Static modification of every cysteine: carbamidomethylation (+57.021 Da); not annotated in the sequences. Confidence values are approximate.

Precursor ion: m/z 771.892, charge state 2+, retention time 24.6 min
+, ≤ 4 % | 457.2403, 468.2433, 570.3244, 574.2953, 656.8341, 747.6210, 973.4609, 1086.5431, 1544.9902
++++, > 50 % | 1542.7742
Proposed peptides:
- KGAEALGAETFAYSK (60%)
What each peak is:
- parent, 1542.7742
- y9, 973.4609
- y4, 468.2433
- b5, 457.2403
- b6, 570.3244
- y10, 1086.5431

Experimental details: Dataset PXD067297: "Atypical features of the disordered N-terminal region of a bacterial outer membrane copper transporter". The analysed material came from Caulobacter vibrioides NA1000. Periplasmic/OM extraction with Zwittergent, FASP digestion with trypsin or trypsin/Glu-C, nanoElute C18 column, timsTOF Pro PASEF, Mascot search. Proteins were subjected to digestion with trypsin. The instrument was timsTOF Pro.